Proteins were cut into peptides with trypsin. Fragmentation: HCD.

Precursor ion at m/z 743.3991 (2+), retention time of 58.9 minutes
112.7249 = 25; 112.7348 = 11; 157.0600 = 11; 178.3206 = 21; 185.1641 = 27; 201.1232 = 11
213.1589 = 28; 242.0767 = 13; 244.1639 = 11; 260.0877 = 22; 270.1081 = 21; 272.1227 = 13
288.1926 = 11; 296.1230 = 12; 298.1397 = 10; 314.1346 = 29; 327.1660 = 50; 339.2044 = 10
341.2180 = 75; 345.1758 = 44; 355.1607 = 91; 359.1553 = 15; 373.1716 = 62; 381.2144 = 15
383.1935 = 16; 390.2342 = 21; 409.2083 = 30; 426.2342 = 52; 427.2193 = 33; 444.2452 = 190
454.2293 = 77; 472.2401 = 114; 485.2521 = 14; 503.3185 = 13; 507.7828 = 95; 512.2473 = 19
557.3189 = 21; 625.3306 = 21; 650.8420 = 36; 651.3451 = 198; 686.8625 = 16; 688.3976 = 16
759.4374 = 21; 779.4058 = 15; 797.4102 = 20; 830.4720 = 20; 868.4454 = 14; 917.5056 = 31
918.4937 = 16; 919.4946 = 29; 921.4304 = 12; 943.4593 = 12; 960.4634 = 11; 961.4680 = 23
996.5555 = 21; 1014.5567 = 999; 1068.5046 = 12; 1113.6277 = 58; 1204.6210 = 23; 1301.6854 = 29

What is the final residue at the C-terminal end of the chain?
Lysine, symbol K.

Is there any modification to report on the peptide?
Negative.

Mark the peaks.
390.2342 = y4, 503.3185 = y5 +I, 688.3976 = y7 +NA, 759.4374 = y8 +A, 830.4720 = y9 +A, 917.5056 = y10 +S, 1014.5567 = y11 +P, 507.7828 = y11++, 1113.6277 = y12 +V, 557.3189 = y12++, 260.0877 = b3 +GDS, 373.1716 = b4 +L, 472.2401 = b5 +V, 201.1232 = y2-NH3, 996.5555 = y11-H2O, 242.0767 = b3-H2O, 355.1607 = b4-H2O, 454.2293 = b5-H2O, 345.1758 = a4, 444.2452 = a5, 185.1641 = internal LV-CO, 213.1589 = internal LV, 327.1660 = internal PSAA, 512.2473 = internal PSAANA

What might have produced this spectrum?
GDSLVPSAANAITAAK - high
Likely interfering peptide: IAPGDITYEALPPK, charge 2, m/z 742.90; its peaks: 244.1639 = y2, 339.2044 = b4, 341.2180 = y3, 918.4937 = y8, 960.4634 = b9